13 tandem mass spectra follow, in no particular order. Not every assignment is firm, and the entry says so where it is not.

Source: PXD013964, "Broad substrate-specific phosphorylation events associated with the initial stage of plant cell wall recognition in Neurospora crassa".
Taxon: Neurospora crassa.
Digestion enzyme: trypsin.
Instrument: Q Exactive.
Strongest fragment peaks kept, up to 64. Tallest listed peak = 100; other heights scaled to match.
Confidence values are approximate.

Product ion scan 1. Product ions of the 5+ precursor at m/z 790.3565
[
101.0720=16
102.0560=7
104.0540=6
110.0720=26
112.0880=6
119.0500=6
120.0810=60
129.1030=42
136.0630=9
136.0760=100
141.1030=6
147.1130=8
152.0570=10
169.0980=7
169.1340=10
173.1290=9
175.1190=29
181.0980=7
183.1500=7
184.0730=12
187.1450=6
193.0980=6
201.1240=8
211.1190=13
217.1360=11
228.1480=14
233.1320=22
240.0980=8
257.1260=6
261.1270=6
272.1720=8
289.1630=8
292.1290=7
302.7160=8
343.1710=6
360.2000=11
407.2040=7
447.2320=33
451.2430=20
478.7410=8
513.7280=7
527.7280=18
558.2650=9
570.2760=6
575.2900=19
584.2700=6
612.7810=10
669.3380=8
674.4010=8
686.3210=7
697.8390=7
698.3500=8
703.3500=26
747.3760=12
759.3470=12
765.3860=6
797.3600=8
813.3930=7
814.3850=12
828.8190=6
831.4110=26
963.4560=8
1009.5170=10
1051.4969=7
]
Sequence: ARPGS[+79.9663]PSSPHIGLGVMSPTHDGGIYNDN[+0.9840]GYQQQSANR selected as M+1
Probability correct: 0.65
Other possibilities: ARPGS[+79.9663]PSSPHIGLGVMSPTHDGGIYN[+0.9840]DNGYQQQSANR selected as M+1 (prob. 0.15); another sequence or form (prob. 0.20)
Peak labels, assuming the first: imm Q 101.0720 | imm M 104.0540 | imm H 110.0720 | imm R-NH3 112.0880 | imm Y 136.0760 | y1 175.1190 | b2-NH3 211.1190 | b2 228.1480 | QQ internal 257.1260 | y2 289.1630 | YQ internal 292.1290 | y3-NH3 343.1710 | y3 360.2000 | y7-H2O++ 407.2040 | y4 447.2320 | b5-H3PO4 451.2430 | b10-H3PO4++ 478.7410 | b10++ 527.7280 | y5-NH3 558.2650 | y5 575.2900 | b11++ 584.2700 | b12++ 612.7810 | y6-NH3 686.3210 | b14++ 697.8390 | y6 703.3500 | b15++ 747.3760 | b23+++ 759.3470 | y7-H2O 813.3930 | y7-NH3 814.3850 | y7 831.4110 | y9 1051.4969

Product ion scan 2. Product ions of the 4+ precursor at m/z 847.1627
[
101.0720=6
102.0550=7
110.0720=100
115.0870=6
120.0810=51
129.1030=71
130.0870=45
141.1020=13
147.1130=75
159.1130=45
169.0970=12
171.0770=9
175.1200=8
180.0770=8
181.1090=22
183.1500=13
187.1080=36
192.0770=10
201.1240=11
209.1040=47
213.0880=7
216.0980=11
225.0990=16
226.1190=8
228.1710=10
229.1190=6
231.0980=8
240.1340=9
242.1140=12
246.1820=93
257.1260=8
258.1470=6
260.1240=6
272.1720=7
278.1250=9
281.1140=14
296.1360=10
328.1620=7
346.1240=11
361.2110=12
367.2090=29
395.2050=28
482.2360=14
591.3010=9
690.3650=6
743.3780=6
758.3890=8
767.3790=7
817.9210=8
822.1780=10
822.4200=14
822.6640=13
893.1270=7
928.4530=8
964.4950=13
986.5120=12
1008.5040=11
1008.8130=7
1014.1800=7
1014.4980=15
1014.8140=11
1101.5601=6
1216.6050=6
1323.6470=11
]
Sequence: SVAHSQT[+79.9663]EAGSLIAERPRPESNPQAVTEDVK selected as M+2
Probability correct: 0.45
Other possibilities: SVAHSQTEAGS[+79.9663]LIAERPRPESNPQAVTEDVK selected as M+2 (prob. 0.25); SVAHSQTEAGSLIAERPRPES[+79.9663]NPQAVTEDVK selected as M+2 (prob. 0.15); another sequence or form (prob. 0.15)
The fragments leave the site open.
Peak labels, assuming the first: imm Q 101.0720 | imm E 102.0550 | imm H 110.0720 | y1-H2O 129.1030 | y1-NH3 130.0870 | y1 147.1130 | a2 159.1130 | b2-H2O 169.0970 | y3++ 181.1090 | b2 187.1080 | SL internal 201.1240 | AH internal 209.1040 | TE-H2O internal 213.0880 | SQ internal 216.0980 | HS internal 225.0990 | PQ internal 226.1190 | y2-H2O 228.1710 | TE internal 231.0980 | b3-H2O 240.1340 | y2 246.1820 | b3 258.1470 | AHS-H2O internal 278.1250 | AHS internal 296.1360 | TED internal 346.1240 | y3 361.2110 | a4 367.2090 | b4 395.2050 | b5 482.2360 | y5 591.3010 | y6 690.3650 | p-H3PO4++++ 822.1780 | y9 986.5120

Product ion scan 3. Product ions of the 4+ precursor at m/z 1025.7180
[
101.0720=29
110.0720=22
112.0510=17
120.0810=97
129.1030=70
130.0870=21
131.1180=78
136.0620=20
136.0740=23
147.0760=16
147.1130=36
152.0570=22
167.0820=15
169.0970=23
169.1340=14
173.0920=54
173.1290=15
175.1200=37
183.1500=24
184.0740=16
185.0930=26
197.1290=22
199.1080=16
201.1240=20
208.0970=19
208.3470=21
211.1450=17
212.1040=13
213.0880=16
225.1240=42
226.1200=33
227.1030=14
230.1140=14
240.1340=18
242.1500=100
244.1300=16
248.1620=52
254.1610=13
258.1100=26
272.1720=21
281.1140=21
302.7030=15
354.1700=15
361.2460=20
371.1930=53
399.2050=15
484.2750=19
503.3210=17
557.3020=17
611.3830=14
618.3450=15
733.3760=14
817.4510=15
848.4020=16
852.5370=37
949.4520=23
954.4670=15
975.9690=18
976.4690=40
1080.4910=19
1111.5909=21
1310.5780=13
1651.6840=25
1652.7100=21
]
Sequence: LQELVLRPS[+79.9663]PN[+0.9840]ATTTSSEADKQPEDTEMTDDDAAITK selected as M+1
Probability correct: 0.60
Other possibilities: LQELVLRPS[+79.9663]PNATTTSSEADKQ[+0.9840]PEDTEMTDDDAAITK selected as M+1 (prob. 0.15); LQELVLRPS[+79.9663]PNATTTSSEADKQPEDTEMTDDDAAITK selected as M+2 (prob. 0.10); another sequence or form (prob. 0.15)
Deamidation and a 13C precursor both add about 1 Da.
Peak labels, assuming the first: imm Q 101.0720 | y1-H2O 129.1030 | y1-NH3 130.0870 | y1 147.1130 | b2-NH3 225.1240 | b2 242.1500 | y2 248.1620 | DAA internal 258.1100 | b3-NH3 354.1700 | y3 361.2460 | b3 371.1930 | b4 484.2750 | y5 503.3210 | y6 618.3450 | y7 733.3760 | y8 848.4020 | b7 852.5370 | y9 949.4520 | y10 1080.4910 | y12 1310.5780 | y15 1651.6840

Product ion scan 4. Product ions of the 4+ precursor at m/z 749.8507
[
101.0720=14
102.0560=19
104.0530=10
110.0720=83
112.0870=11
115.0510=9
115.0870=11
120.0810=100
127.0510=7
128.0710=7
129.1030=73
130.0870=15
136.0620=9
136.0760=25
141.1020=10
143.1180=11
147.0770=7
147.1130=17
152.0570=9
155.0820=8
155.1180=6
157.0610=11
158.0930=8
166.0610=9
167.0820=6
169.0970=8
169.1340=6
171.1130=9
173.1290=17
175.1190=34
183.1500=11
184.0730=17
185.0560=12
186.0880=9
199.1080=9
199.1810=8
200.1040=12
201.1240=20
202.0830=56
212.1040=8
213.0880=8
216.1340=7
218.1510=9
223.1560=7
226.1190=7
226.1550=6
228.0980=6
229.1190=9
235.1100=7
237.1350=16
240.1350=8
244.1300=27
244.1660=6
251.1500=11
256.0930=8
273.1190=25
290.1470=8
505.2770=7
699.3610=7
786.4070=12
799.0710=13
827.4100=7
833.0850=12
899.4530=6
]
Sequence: SNAQT[+79.9663]PSDLRGESPSRHPTEAAVNGHAK selected as M+2
Probability correct: 0.25
Other possibilities: SNAQTPSDLRGES[+79.9663]PSRHPTEAAVNGHAK selected as M+2 (prob. 0.25); SNAQTPS[+79.9663]DLRGESPSRHPTEAAVNGHAK selected as M+2 (prob. 0.05); another sequence or form (prob. 0.45)
The fragments leave the site open.
Peak labels, assuming the first: imm Q 101.0720 | imm E 102.0560 | imm H 110.0720 | imm R-NH3 112.0870 | y1-H2O 129.1030 | y1-NH3 130.0870 | y1 147.1130 | b2-H2O 184.0730 | b2-NH3 185.0560 | y2-NH3 201.1240 | b2 202.0830 | y2 218.1510 | b3-NH3 256.0930 | b3 273.1190 | y15++ 786.4070

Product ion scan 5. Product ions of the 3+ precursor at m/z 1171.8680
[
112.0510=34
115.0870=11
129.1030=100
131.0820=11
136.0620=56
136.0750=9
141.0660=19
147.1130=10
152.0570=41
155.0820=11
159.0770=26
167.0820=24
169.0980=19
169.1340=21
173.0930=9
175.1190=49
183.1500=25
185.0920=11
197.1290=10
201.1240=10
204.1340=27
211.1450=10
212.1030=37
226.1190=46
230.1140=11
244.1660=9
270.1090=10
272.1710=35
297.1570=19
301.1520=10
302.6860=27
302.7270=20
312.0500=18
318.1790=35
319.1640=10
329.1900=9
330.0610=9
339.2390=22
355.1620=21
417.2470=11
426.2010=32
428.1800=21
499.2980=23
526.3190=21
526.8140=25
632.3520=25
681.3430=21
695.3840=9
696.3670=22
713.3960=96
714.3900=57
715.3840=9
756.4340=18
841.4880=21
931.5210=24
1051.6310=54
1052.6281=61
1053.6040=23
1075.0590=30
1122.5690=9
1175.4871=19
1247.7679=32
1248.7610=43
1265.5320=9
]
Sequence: ASATDSAN[+0.9840]ESESAAAKPQEAS[+79.9663]T[+79.9663]PVPIKPQAVNGK selected as M+1
Probability correct: 0.30
Other possibilities: ASATDSANESESAAAKPQEAS[+79.9663]T[+79.9663]PVPIKPQAVNGK selected as M+2 (prob. 0.15); ASATDSANES[+79.9663]ESAAAKPQEAST[+79.9663]PVPIKPQAVNGK selected as M+2 (prob. 0.05); ASATDSANESESAAAKPQ[+0.9840]EAS[+79.9663]T[+79.9663]PVPIKPQAVNGK selected as M+1 (prob. 0.05); another sequence or form (prob. 0.45)
Peak labels, assuming the first: y1-H2O 129.1030 | a2 131.0820 | b2-H2O 141.0660 | y1 147.1130 | b2 159.0770 | y2 204.1340 | b3-H2O 212.1030 | b3 230.1140 | PQA internal 297.1570 | y3-NH3 301.1520 | y3 318.1790 | PIK internal 339.2390 | PQE internal 355.1620 | y4 417.2470 | PQEA internal 426.2010 | b5-H2O 428.1800 | y10++ 526.3190 | y7-NH3 696.3670 | y7 713.3960 | y8 841.4880 | y10 1051.6310 | y10 isotope 1052.6281

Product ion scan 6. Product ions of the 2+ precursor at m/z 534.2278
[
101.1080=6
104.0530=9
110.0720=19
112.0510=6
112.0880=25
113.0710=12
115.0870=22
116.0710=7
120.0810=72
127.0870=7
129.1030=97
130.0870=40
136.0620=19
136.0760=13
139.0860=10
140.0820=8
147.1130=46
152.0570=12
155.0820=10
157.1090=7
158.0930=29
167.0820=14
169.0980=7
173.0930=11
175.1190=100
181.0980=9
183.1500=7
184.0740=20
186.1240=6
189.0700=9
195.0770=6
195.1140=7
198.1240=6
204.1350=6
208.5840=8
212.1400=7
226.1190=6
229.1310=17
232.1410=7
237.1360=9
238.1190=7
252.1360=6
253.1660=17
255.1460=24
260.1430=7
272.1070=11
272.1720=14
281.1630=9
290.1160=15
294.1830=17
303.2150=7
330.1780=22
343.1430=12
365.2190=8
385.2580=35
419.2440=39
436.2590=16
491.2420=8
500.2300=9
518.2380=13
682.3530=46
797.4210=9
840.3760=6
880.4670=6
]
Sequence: KMS[+79.9663]MGSAFK selected as M+1
Probability correct: 0.55
Other possibilities: KMSMGS[+79.9663]AFK selected as M+1 (prob. 0.25); another sequence or form (prob. 0.20)
The fragments leave the site open.
Peak labels, assuming the first: a1 101.1080 | imm M 104.0530 | imm F 120.0810 | y1-H2O 129.1030 | y1-NH3 130.0870 | y1 147.1130 | b2 260.1430 | y2 294.1830 | y3 365.2190 | y8-H3PO4 840.3760

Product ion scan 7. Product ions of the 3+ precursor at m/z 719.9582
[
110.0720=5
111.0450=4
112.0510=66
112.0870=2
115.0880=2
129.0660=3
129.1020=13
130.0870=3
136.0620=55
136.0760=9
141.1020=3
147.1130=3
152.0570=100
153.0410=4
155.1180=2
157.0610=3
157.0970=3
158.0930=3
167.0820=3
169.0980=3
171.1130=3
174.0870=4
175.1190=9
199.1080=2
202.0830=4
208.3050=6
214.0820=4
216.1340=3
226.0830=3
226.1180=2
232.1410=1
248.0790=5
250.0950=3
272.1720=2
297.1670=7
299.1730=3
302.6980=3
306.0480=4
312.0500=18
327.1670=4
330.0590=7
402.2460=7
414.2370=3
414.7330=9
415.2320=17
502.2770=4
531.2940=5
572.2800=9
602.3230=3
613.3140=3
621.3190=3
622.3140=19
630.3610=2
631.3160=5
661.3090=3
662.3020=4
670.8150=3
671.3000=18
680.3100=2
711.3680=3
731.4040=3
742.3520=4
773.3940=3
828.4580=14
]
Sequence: NSSS[+79.9663]TGNSDY[+79.9663]GVPTSKPNGK selected as M+1
Probability correct: 0.10
Other possibilities: NSS[+79.9663]S[+79.9663]TGNSDYGVPTSKPNGK selected as M+1 (prob. 0.10); NSS[+79.9663]STGNSDY[+79.9663]GVPTSKPNGK selected as M+1 (prob. 0.10); NSS[+79.9663]STGNS[+79.9663]DYGVPTSKPNGK selected as M+1 (prob. 0.10); another sequence or form (prob. 0.60)
The fragments leave the site open.
Peak labels, assuming the first: y1-H2O 129.1020 | y1-NH3 130.0870 | imm Y 136.0760 | y1 147.1130 | a2 174.0870 | b2 202.0830 | y8++ 414.7330 | y4 415.2320 | y6 630.3610 | y7 731.4040 | y8 828.4580

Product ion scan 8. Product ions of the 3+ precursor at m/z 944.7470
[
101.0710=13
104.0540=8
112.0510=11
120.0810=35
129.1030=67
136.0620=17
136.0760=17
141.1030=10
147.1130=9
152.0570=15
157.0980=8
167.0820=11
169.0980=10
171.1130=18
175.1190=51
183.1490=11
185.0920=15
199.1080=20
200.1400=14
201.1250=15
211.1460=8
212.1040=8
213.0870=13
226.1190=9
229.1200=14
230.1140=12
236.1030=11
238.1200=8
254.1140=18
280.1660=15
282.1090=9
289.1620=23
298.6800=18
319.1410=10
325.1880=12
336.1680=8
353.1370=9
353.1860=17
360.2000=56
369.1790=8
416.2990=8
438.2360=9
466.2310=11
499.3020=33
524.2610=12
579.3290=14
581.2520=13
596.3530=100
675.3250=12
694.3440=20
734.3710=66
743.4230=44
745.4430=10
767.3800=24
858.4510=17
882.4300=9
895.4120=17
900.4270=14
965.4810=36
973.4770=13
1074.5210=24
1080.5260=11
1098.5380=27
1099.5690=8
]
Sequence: FGNQGNSGQTSQT[+79.9663]PSSVTDDFPPLNR selected as M+1
Probability correct: 0.30
Other possibilities: FGNQGNSGQTSQTPSS[+79.9663]VTDDFPPLNR selected as M+1 (prob. 0.20); FGNQGNSGQTSQTPS[+79.9663]SVTDDFPPLNR selected as M+1 (prob. 0.20); FGNQGNS[+79.9663]GQTSQTPSSVTDDFPPLNR selected as M+1 (prob. 0.10); another sequence or form (prob. 0.20)
The fragments leave the site open.
Peak labels, assuming the first: imm Q 101.0710 | imm F 120.0810 | y1 175.1190 | y2 289.1620 | y5++ 298.6800 | b3 319.1410 | PLN internal 325.1880 | y4 499.3020 | y5-NH3 579.3290 | y5 596.3530 | y6 743.4230 | y7 858.4510 | y8 973.4770 | y9 1074.5210

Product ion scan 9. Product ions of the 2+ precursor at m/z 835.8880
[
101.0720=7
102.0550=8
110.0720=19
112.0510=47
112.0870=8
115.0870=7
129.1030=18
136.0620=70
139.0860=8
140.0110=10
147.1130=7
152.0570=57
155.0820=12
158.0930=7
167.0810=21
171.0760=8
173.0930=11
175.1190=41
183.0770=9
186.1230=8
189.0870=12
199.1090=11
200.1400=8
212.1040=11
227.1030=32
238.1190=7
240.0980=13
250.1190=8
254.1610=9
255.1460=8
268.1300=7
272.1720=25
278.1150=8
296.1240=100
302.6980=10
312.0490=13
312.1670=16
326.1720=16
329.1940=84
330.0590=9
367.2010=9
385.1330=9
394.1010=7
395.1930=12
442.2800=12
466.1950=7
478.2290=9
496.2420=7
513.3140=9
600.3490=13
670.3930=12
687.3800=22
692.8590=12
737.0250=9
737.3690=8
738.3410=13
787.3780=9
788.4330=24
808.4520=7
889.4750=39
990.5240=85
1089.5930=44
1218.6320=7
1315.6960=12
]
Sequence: STS[+79.9663]PEVTTTSSALPGR
Probability correct: 0.95
Calculated monoisotopic mass: 1669.7560 Da
Precursor mass error: +3.3 ppm
Peak labels: imm E 102.0550 | imm R-NH3 112.0870 | y1-NH3 158.0930 | b2-H2O 171.0760 | y1 175.1190 | b2 189.0870 | y3-NH3 312.1670 | PEV internal 326.1720 | y3 329.1940 | S[+79.9663]PE internal 394.1010 | y4 442.2800 | y5 513.3140 | y6 600.3490 | y7 687.3800 | y14-H3PO4++ 692.8590 | y8 788.4330 | y9 889.4750 | y10 990.5240 | y11 1089.5930 | y12 1218.6320 | y13 1315.6960

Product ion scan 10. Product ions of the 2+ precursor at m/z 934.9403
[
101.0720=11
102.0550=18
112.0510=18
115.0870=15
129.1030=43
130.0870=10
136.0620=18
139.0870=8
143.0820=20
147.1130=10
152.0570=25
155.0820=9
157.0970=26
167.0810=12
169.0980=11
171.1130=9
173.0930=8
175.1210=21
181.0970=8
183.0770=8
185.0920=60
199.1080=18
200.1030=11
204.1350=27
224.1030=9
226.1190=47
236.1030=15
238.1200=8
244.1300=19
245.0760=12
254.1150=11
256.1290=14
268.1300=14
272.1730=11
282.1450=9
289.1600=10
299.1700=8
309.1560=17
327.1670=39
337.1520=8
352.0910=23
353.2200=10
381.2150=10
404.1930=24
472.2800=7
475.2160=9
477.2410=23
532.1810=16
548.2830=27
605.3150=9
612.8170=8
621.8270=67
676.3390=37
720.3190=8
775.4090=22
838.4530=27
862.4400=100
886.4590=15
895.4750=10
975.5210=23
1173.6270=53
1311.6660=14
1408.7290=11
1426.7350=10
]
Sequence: AATTPSS[+79.9663]PTISVQASTNR
Probability correct: 0.85
Other possibilities: AATT[+79.9663]PSSPTISVQASTNR (prob. 0.10)
The fragments leave the site open.
Calculated monoisotopic mass: 1867.8677 Da
Precursor mass error: -0.9 ppm
Peak labels, assuming the first: imm Q 101.0720 | a2 115.0870 | b2 143.0820 | AT-H2O internal 155.0820 | PS-CO internal 157.0970 | PS-H2O internal 167.0810 | TP-CO internal 171.1130 | AT internal 173.0930 | y1 175.1210 | TP-H2O internal 181.0970 | PS internal 185.0920 | TP internal 199.1080 | QA internal 200.1030 | b3-H2O 226.1190 | b3 244.1300 | y2 289.1600 | VQA internal 299.1700 | b4-H2O 327.1670 | PSS[+79.9663] internal 352.0910 | y4 477.2410 | y5 548.2830 | y12-H3PO4++ 621.8270 | y6 676.3390 | y7 775.4090 | y8 862.4400 | y9 975.5210 | y11 1173.6270 | y14-H3PO4 1426.7350

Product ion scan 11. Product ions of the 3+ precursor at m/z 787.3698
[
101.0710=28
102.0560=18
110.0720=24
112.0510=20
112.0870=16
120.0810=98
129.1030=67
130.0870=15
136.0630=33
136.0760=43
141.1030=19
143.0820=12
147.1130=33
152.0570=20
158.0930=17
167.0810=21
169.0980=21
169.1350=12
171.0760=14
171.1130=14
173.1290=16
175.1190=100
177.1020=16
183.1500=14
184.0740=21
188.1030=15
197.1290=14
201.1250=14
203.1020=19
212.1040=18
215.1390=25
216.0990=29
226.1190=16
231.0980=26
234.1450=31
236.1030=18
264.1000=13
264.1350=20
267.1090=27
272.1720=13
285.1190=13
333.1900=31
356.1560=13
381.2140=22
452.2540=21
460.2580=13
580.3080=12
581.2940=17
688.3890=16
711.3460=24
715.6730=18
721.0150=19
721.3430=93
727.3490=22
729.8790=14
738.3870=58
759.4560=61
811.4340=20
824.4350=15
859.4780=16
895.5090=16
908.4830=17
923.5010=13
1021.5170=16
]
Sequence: APSRLPDSVPS[+79.9663]S[+79.9663]PPPEEPLAR selected as M+1
Probability correct: 0.40
Other possibilities: another sequence or form (prob. 0.60)
Peak labels: imm E 102.0560 | imm R-NH3 112.0870 | a2 141.1030 | y1-NH3 158.0930 | b2 169.0980 | y1 175.1190 | y7 811.4340 | b8 824.4350 | a9 895.5090 | y8 908.4830 | b9 923.5010

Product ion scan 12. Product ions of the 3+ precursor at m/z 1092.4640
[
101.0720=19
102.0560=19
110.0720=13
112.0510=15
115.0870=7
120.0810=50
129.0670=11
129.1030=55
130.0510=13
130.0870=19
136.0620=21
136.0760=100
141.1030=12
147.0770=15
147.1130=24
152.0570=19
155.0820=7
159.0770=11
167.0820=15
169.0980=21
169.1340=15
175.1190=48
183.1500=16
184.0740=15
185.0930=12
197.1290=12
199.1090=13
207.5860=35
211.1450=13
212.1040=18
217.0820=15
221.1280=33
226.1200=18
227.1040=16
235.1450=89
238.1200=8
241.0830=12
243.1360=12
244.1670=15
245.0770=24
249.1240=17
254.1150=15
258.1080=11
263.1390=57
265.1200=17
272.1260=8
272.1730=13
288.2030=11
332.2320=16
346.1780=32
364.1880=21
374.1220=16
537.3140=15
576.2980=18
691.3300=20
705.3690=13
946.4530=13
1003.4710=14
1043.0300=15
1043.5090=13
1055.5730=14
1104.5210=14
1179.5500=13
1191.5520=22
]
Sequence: VYTFSEQSVDEEVEDEVSTGSS[+79.9663]VDEDGKK selected as M+1
Probability correct: 0.50
Other possibilities: VYTFSEQSVDEEVEDEVSTGS[+79.9663]SVDEDGKK selected as M+1 (prob. 0.40)
The fragments leave the site open.
Peak labels, assuming the first: imm Q 101.0720 | imm E 102.0560 | imm F 120.0810 | y1-H2O 129.1030 | y1-NH3 130.0870 | imm Y 136.0760 | y1 147.1130 | a2 235.1450 | b2 263.1390 | y3 332.2320 | b3-H2O 346.1780 | b3 364.1880 | DEE internal 374.1220 | y5 576.2980 | y6 691.3300 | y9-H3PO4 946.4530 | y10-H3PO4 1003.4710 | y11-H3PO4 1104.5210 | y12-H3PO4 1191.5520

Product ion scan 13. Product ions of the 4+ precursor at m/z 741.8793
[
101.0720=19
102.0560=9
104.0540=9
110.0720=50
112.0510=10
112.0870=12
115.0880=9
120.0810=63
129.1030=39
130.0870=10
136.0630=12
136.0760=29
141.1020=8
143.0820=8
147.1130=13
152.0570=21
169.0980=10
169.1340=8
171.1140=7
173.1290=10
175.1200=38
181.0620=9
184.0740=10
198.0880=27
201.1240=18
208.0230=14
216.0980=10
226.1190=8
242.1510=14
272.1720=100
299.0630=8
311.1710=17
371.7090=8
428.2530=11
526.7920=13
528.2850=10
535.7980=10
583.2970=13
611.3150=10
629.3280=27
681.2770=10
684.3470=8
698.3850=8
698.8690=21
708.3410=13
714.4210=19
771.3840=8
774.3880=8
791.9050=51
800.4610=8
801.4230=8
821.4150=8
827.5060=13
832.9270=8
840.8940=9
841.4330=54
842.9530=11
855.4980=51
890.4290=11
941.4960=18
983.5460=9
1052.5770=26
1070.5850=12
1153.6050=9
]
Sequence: REIETLIQSLVGESRPVSVSTGANS[+79.9663]PR selected as M+2
Probability correct: 0.99
Calculated monoisotopic mass: 2961.4921 Da
Peak labels: imm Q 101.0720 | imm E 102.0560 | imm R-NH3 112.0870 | SL-CO internal 173.1290 | y1 175.1200 | QS-H2O internal 198.0880 | SL internal 201.1240 | QS internal 216.0980 | IQ internal 242.1510 | y2 272.1720 | b6++ 371.7090 | b7++ 428.2530 | b9-H2O++ 526.7920 | b4 528.2850 | b9++ 535.7980 | y6-H3PO4 583.2970 | b5-H2O 611.3150 | b5 629.3280 | y6 681.2770 | y7-H3PO4 684.3470 | y14-H3PO4++ 698.8690 | y8-H3PO4 771.3840 | y16-H3PO4++ 791.9050 | a7 827.5060 | y16++ 840.8940 | y17-H3PO4++ 841.4330 | b7 855.4980 | y17++ 890.4290 | y19-H3PO4++ 941.4960 | b9-H2O 1052.5770 | b9 1070.5850 | y12-H3PO4 1153.6050